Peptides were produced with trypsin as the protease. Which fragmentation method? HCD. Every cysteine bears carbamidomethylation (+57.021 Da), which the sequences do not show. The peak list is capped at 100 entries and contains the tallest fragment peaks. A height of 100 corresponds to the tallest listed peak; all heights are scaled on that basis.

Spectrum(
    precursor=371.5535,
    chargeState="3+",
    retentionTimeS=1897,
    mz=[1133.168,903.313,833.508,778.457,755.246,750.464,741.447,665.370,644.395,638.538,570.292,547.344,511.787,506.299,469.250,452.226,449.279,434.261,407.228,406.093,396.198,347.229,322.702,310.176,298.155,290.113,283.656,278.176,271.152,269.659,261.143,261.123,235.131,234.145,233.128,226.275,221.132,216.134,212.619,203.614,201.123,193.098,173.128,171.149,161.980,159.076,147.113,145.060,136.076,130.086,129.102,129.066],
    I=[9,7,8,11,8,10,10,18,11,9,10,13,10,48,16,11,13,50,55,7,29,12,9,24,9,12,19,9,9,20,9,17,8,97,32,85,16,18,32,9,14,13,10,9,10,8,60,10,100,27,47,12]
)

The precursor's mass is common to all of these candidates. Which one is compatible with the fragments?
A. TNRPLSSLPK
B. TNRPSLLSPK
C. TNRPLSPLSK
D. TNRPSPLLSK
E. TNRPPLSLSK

Answer: E (TNRPPLSLSK).

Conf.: high, 99%
Identified fragments: y1+ (147.113), y2+ (234.145), y3+ (347.229), y4+ (434.261), y5+ (547.344), y6+ (644.395), y6++ (322.702), y7+ (741.447), y8++ (449.279), y9++ (506.299), b4+ (469.250), b4++ (235.131), b5++ (283.656), y1-H2O+ (129.102), y1-NH3+ (130.086), y2-H2O+ (216.134), b4-NH3+ (452.226)